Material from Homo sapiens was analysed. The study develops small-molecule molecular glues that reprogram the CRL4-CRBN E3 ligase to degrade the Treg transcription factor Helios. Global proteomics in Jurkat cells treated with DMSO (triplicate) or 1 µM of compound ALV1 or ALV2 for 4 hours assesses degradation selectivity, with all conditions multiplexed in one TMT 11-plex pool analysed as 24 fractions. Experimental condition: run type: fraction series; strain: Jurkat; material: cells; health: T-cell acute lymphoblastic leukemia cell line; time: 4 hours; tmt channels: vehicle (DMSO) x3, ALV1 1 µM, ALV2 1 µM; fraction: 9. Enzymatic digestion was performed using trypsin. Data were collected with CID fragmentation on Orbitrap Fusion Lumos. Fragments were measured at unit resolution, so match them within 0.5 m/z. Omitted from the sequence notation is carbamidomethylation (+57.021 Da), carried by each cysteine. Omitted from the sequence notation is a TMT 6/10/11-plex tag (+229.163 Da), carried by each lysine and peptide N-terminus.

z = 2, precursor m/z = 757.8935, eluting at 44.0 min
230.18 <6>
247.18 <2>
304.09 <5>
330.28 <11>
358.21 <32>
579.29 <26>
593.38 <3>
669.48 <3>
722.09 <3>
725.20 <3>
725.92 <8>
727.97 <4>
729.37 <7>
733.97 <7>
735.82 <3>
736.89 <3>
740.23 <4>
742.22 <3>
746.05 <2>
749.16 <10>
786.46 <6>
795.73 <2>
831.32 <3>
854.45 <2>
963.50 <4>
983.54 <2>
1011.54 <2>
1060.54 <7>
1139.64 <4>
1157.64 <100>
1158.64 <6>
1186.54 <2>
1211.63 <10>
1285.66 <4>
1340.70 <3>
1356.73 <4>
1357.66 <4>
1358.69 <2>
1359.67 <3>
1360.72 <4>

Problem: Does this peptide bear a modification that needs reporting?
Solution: No modifications to list.

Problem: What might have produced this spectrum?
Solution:
1. QPPSFPGAAEER [0.99]

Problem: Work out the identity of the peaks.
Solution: y2 (304.09), a1 (330.28), b1 (358.21), y11++ (579.29), y7 (729.37), precursor-H2O++ (749.16), b5 (786.46), y9 (963.50), a8 (983.54), b8 (1011.54), y10 (1060.54), y11-H2O (1139.64), y11 (1157.64), y11 isotope (1158.64), b10 (1211.63), b11 (1340.70)

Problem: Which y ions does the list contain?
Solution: y2, y7, y9, y10 and y11.